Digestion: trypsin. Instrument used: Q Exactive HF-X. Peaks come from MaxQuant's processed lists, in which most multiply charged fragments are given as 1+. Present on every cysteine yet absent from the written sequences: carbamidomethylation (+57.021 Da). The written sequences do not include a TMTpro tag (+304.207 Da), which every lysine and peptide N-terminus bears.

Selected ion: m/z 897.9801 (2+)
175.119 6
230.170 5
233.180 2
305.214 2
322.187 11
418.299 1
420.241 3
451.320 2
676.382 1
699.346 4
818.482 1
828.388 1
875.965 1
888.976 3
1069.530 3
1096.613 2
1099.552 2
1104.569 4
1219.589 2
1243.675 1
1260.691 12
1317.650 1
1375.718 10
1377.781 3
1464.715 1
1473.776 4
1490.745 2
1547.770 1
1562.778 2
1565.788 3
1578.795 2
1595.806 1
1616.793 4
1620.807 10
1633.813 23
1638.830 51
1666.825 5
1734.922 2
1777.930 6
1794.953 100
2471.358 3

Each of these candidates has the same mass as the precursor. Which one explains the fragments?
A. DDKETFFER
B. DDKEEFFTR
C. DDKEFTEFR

C, that is, DDKEFTEFR. Matched b and y ions: 7 for A, 7 for B and 10 for C.

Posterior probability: 0.99
Identified fragments: 175.119 (y1) | 322.187 (y2) | 699.346 (y5) | 828.388 (y6) | 1260.691 (y7) | 1375.718 (y8) | 420.241 (b1) | 1096.613 (b4) | 1243.675 (b5) | 1473.776 (b7) | 888.976 (p-H2O++) | 1794.953 (p) | 305.214 (whole tag)